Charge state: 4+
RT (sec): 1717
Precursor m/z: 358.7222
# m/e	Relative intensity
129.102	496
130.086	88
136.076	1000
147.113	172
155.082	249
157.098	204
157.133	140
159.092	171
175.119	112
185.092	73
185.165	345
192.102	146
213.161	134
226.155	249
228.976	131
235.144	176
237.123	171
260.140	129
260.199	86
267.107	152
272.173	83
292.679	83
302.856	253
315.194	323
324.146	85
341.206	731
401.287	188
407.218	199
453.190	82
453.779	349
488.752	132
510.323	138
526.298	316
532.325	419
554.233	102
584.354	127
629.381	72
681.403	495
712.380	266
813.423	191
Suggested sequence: EAIVLPKPPSKPR
Assignment confidence: high
PTMs: none
Molecular formula: C66H114N18O17
Theoretical neutral mass: 1430.8609 Da
Error: -0.9 ppm
Explained intensity: 29%
Cleavages seen: 6 of 12
Precursor neutral mass: 1430.860 Da
Order taken from the database: E1-V4, P6-K7, P9-K11
Labelled peaks: y(1) 175.119; y(4)-H2O++ 235.144; y(2) 272.173; y(5)++ 292.679; y(8)+++ 302.856; y(6)++ 341.206; y(8)++ 453.779; y(9)++ 510.323; y(5) 584.354; b(12)++ 629.381; y(6) 681.403

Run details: The sample: organism: Metallosphaera javensis; material: whole cells; treatment: none (host monoculture). The enzyme used for digestion was trypsin. Instrument = Orbitrap Exploris 480; fragmentation = HCD.